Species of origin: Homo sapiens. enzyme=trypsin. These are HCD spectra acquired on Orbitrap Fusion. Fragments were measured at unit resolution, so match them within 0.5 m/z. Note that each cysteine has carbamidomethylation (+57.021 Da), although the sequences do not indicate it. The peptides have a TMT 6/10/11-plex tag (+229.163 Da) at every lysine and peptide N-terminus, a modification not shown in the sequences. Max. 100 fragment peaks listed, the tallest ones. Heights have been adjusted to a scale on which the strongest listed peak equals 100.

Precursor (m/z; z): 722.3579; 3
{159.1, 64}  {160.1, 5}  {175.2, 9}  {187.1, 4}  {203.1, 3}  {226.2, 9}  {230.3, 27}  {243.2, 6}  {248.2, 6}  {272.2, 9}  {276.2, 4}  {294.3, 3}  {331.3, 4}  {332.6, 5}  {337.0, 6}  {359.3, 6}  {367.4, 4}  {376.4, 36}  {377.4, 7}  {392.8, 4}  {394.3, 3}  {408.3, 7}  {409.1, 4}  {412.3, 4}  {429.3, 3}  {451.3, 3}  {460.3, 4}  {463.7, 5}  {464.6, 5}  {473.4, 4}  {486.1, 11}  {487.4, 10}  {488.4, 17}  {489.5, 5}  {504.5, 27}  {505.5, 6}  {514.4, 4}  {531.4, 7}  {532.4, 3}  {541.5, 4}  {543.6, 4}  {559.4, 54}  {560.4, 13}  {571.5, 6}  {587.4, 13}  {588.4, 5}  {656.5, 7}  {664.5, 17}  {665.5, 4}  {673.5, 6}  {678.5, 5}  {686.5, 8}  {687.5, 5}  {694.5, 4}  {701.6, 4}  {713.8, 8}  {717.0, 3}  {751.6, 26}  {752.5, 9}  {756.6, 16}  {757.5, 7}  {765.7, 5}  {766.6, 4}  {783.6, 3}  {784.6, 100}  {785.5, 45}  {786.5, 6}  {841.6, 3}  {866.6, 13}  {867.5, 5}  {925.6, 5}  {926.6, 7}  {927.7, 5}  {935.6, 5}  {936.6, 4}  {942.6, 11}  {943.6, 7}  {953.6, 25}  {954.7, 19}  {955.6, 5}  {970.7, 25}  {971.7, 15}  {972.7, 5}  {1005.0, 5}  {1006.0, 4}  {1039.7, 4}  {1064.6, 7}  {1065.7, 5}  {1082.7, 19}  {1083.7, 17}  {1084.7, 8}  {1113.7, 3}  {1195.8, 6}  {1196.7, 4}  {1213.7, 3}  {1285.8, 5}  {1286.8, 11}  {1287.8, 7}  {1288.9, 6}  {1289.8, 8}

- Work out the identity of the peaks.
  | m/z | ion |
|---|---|
| 376.4 | y1 |
| 504.5 | y2 |
| 664.5 | y3 |
| 751.6 | y4 |
| 866.6 | y5 |
| 953.6 | y6 |
| 1082.7 | y7 |
| 359.3 | b1 |
| 488.4 | b2 |
| 559.4 | b3 |
| 656.5 | b4 |
| 784.6 | b5 |
| 970.7 | b6 |
| 486.1 | b6++ |
| 487.4 | y2-NH3 |
| 531.4 | a3 |
| 756.6 | a5 |
| 942.6 | a6 |
| 159.1 | imm. W |
| 377.4 | y1 M+1 |
| 489.5 | b2 M+1 |
| 505.5 | y2 M+1 |
| 560.4 | b3 M+1 |
| 665.5 | y3 M+1 |
| 752.5 | y4 M+1 |
| 785.5 | b5 M+1 |
| 867.5 | y5 M+1 |
| 954.7 | y6 M+1 |
| 971.7 | b6 M+1 |

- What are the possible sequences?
  EEAPQWLESDSCQK
Confidence: very high
Alternatives: n/a

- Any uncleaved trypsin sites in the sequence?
  No site was missed.